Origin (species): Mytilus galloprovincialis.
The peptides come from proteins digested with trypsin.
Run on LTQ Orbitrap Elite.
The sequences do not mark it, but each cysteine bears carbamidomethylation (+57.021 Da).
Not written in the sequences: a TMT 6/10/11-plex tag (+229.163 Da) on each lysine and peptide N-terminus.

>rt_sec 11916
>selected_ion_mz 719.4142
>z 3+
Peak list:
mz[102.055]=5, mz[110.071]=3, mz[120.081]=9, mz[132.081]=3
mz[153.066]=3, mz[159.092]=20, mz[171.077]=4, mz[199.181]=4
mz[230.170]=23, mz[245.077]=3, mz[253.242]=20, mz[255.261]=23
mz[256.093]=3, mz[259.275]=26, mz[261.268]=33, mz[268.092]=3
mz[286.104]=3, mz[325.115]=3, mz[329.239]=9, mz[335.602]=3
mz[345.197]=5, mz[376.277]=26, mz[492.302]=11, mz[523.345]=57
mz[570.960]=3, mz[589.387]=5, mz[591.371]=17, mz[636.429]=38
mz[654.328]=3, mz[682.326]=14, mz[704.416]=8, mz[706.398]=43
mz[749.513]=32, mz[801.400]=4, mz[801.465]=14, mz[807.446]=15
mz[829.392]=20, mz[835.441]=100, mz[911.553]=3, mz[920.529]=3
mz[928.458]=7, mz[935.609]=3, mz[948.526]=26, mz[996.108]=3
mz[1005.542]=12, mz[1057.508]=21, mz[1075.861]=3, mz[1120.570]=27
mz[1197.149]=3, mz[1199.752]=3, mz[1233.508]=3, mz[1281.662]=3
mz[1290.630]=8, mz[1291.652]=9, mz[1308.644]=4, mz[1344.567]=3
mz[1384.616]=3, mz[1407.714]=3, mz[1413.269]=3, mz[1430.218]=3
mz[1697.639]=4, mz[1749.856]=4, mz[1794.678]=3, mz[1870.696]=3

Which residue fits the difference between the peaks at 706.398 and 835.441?
Subtraction gives 129.043, which matches the residue mass of glutamate (E) (129.043).

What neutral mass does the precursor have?
The value is 2155.221 Da, the product of (m/z − 1.00728) and 3.

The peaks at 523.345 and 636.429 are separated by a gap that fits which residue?
The peaks are 113.084 apart, matching leucine or isoleucine (L/I) with residue mass 113.084.

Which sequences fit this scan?
- VYVDEIGDTSVIIFK [99%]

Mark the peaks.
102.055 -> imm(E) | 120.081 -> imm(F) | 230.170 -> cleaved tag | 245.077 -> internal DE | 329.239 -> b1 | 376.277 -> y1 | 492.302 -> b2 | 523.345 -> y2 | 591.371 -> b3 | 636.429 -> y3 | 706.398 -> b4 | 749.513 -> y4 | 807.446 -> a5 | 835.441 -> b5 | 920.529 -> a6 | 935.609 -> y6 | 948.526 -> b6 | 1005.542 -> b7 | 1120.570 -> b8 | 1308.644 -> b10 | 1407.714 -> b11

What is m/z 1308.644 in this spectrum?
At m/z 1308.644 the ion is b10, which denotes the first 10 residues (VYVDEIGDTS), charge 1+.

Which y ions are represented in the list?
y1, y2, y3, y4 and y6.

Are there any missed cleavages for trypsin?
No site was missed.